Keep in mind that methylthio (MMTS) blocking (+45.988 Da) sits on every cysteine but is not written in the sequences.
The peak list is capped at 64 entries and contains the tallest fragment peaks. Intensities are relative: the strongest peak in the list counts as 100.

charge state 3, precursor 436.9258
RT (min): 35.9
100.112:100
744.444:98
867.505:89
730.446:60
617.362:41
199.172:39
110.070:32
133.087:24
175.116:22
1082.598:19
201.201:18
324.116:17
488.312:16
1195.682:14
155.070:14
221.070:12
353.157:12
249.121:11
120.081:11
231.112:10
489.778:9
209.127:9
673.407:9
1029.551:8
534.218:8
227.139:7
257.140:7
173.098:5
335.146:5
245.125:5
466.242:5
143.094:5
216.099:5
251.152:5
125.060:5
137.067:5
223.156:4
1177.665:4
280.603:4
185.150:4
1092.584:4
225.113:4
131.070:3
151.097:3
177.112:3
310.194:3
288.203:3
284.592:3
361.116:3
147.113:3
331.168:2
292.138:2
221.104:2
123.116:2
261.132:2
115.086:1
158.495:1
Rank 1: LLSQHLETVIR (very high, 99%)
Calculated monoisotopic mass: 1307.7561 Da
Precursor error: -0.4 ppm
Explained intensity: 37%
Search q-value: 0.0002
From protein: Phragmoplastin DRP1C (DRP1C, Q8LF21)
Location: 287-297
Protein's organism: Arabidopsis thaliana
Order not shown by the fragments: S3-Q4, E7-V9
Peak identities:
| m/z | ion |
|---|---|
| 175.116 | y(1) |
| 288.203 | y(2) |
| 617.362 | y(5) |
| 730.446 | y(6) |
| 867.505 | y(7) |
| 1082.598 | y(9) |
| 1195.682 | y(10) |
| 1177.665 | y(10)-H2O |
| 335.146 | internal SQH-H2O |
| 353.157 | internal SQH |
| 466.242 | internal LSQH |
| 110.070 | imm. H |

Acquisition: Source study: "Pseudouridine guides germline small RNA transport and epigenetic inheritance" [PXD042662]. The sample derives from Arabidopsis thaliana. The sample: extract: anti-GFP immunoprecipitation. The sample was digested using trypsin. The peptides were measured on Orbitrap Exploris 480.